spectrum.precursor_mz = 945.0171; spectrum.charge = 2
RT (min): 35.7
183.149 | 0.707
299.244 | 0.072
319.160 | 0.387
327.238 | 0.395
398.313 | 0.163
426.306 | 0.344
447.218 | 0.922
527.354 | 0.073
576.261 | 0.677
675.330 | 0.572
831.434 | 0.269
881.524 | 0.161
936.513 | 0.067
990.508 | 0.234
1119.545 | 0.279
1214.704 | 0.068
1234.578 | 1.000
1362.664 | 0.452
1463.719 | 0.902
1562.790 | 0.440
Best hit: KVVVTKDETTIVEGAGDK 0.50; or KVVVTKDETTLVEGAGDK 0.50
The I/L forms fit the peaks equally well.
Neutral mass: 1888.020 Da
Marked peaks (first sequence):
a3: 299.244
y3: 319.160
b3: 327.238
a4: 398.313
b4: 426.306
y5: 447.218
b5: 527.354
y6: 576.261
y7: 675.330
y16^2: 831.434
y10: 990.508
y11: 1119.545
b11: 1214.704
y12: 1234.578
y13: 1362.664
y14: 1463.719
y15: 1562.790

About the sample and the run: Experimental condition: organism: Homo sapiens (ancient); material: dental calculus; extract: demineralized, SP3 protein extraction. Enzyme used for proteolysis: trypsin. These spectra were measured on Q Exactive.